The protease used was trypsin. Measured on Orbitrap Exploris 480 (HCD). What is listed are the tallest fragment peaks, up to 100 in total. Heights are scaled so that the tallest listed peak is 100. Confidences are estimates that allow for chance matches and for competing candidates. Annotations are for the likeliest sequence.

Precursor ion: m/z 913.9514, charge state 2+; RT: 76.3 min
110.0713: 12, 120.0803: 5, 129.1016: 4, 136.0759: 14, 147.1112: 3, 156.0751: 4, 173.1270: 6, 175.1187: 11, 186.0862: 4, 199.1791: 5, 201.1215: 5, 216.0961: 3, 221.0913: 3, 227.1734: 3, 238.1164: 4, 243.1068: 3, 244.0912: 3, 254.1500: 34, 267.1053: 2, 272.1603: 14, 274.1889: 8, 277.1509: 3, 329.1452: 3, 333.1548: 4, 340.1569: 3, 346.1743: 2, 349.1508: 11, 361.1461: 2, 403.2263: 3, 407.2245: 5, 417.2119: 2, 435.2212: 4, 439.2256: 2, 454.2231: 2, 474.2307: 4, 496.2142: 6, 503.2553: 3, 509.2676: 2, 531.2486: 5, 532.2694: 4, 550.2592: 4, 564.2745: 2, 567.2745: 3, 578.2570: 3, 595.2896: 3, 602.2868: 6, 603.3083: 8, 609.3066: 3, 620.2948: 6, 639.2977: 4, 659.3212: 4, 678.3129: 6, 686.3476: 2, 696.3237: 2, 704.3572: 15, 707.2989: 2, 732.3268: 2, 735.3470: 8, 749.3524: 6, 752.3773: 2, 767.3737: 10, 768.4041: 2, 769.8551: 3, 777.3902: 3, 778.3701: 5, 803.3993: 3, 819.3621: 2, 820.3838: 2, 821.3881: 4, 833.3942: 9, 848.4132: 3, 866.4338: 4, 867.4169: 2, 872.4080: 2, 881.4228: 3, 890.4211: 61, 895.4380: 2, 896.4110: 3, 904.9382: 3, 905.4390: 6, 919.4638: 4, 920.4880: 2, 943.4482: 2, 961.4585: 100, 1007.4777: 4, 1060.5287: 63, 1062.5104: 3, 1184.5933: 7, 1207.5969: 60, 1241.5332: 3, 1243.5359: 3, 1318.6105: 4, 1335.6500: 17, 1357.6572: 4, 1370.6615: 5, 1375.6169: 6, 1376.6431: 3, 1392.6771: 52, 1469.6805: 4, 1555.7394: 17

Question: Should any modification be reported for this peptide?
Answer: Modifications to report: none.

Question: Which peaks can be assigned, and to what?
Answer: y1 (175.1187), y2 (274.1889), y3 (403.2263), y4 (532.2694), y5 (603.3083), y6 (704.3572), y7 (833.3942), y8 (890.4211), y9 (961.4585), y10 (1060.5287), y11 (1207.5969), y12 (1335.6500), y13 (1392.6771), y14 (1555.7394), y14 2+ (778.3701), b3 (272.1603), b4 (435.2212), b6 (620.2948), b7 (767.3737), b8 (866.4338), y6-H2O (686.3476), y8-H2O (872.4080), y9-H2O (943.4482), y11-H2O 2+ (595.2896), y12-NH3 (1318.6105), y12-H2O 2+ (659.3212), y14-NH3 2+ (769.8551), b3-H2O (254.1500), b4-H2O (417.2119), b5-H2O (474.2307), b6-H2O (602.2868), b7-H2O (749.3524), b9-H2O (919.4638), parent-H2O 2+ (904.9382), parent-NH3 2+ (905.4390), internal SI-CO (173.1270), internal GQ (186.0862), internal SI (201.1215), internal YG (221.0913), internal GQF (333.1548), internal YGQ (349.1508), Imm-F (120.0803), Imm-Y (136.0759)

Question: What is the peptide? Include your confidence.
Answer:
#1 ASIYGQFVAGETAEEVR, 0.99

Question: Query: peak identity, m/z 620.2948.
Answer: Assignment for m/z 620.2948: b6, i.e. the first 6 residues (ASIYGQ), charge 1+.